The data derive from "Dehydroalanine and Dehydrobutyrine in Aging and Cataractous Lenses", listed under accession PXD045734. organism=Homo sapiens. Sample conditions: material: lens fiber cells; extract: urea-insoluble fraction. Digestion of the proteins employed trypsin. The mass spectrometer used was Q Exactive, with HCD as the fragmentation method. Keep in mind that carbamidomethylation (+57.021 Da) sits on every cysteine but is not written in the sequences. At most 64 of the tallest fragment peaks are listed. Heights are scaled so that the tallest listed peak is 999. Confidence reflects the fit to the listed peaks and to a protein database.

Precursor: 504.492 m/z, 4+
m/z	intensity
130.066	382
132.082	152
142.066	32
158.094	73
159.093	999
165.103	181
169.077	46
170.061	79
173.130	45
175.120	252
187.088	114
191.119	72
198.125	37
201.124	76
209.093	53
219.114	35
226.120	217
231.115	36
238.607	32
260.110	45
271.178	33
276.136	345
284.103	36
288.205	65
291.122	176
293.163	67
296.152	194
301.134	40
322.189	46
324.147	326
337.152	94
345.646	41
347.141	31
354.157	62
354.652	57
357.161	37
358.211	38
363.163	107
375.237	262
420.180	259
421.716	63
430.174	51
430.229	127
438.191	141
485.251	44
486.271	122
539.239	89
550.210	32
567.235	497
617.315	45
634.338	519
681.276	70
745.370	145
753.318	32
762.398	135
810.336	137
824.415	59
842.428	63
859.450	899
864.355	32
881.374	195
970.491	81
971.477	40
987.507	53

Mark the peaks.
{"y1 +R": 175.120, "y2 +L": 288.205, "y3 +S": 375.237, "y5 +MQ": 634.338, "y6 +Q": 762.398, "y7 +P": 859.450, "y7(2+)": 430.229, "y8 +Q": 987.507, "b2 +HW": 324.147, "b3 +N": 438.191, "b4 +E": 567.235, "b5 +W": 753.318, "b6 +G": 810.336, "b7 +A": 881.374, "y1-NH3": 158.094, "y2-NH3": 271.178, "y3-NH3": 358.211, "y4-NH3": 486.271, "y5-NH3": 617.315, "y6-NH3": 745.370, "y7-NH3": 842.428, "y7-NH3(2+)": 421.716, "y8-NH3": 970.491, "y8-H2O(2+)": 485.251, "b3-H2O": 420.180, "b4-NH3": 550.210, "b7-NH3": 864.355, "a2": 296.152, "a4": 539.239, "internal SL-CO": 173.130, "internal AF-CO": 191.119, "internal QP-CO": 198.125, "internal SL": 201.124, "internal AF": 219.114, "internal QP": 226.120, "internal QM": 260.110, "internal FQ": 276.136, "internal WN": 301.134, "internal MQS": 347.141, "internal PQM": 357.161, "internal WNE": 430.174, "imm W": 159.093}

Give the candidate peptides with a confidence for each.
HWNEWGAFQPQMQSLR [99%]